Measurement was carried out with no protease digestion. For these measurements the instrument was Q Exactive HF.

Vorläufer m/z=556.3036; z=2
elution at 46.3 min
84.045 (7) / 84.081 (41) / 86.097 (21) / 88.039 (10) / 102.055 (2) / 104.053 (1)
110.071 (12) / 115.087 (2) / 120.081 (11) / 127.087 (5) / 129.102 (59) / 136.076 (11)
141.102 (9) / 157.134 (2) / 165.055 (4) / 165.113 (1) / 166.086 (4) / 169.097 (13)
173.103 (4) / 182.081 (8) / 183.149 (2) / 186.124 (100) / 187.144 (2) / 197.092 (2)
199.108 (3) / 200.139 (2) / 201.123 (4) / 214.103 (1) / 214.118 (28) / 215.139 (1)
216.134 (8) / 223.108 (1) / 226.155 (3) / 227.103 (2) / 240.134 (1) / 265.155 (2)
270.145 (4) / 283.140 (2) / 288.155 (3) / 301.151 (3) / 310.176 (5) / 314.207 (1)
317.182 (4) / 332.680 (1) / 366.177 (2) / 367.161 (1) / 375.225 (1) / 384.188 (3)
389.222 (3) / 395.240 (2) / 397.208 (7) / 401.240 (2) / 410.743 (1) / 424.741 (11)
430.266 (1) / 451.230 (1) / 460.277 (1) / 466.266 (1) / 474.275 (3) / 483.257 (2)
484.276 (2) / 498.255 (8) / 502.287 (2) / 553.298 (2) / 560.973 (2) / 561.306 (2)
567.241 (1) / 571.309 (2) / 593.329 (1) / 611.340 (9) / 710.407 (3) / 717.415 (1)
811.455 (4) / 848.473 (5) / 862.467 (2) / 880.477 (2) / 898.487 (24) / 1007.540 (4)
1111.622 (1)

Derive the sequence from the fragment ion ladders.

The neutral mass of the precursor (m/z 556.3036, 2+) is 1110.593 Da.

Beginning at water plus a proton (19.018), read the y ions from the C-terminus:
y1 182.081: +163.063 = Y
y2 310.176: +128.095 = K
y3 397.208: +87.032 = S
y4 498.255: +101.047 = T
y5 611.340: +113.085 = L/I
y6 710.407: +99.067 = V
y7 811.455: +101.048 = T
y8 898.487: +87.032 = S
Intact peptide (MH+) less the final y ion: 213.11 = perhaps G + R, or N + V (order unknown)

Series: b; read from: N-terminus; start: a proton (1.007):
b2 214.118: +213.111 = perhaps G + R, or N + V (order unknown)
b3 301.151: +87.033 = S

So far the sequence reads <213.111>STVLTSKY, with masses in place of the unread parts. I and L are not distinguished.

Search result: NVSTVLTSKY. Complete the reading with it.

213.111 = NV (calculated 213.111)
Its calculated mass is 1110.592 Da, and the precursor gives 1110.593.

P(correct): 99%
Assigned peaks:
186.124	a2+
84.081	immonium K-NH3
214.118	b2+
898.487	y8+
86.097	immonium L/I
136.076	immonium Y
611.340	y5+
498.255	y4+
216.134	int SK
182.081	y1+
397.208	y3+
310.176	y2+
270.145	int VST-H2O
201.123	int TV
317.182	int TSK
811.455	y7+
710.407	y6+
384.188	b4-H2O+
301.151	b3+
288.155	int VST
401.240	int STVL
880.477	y8-H2O+
197.092	b2-NH3+
483.257	b5-H2O+
283.140	b3-H2O+
187.144	int LT-CO
430.266	int LTSK
215.139	int LT
314.207	int TVL
593.329	y5-H2O+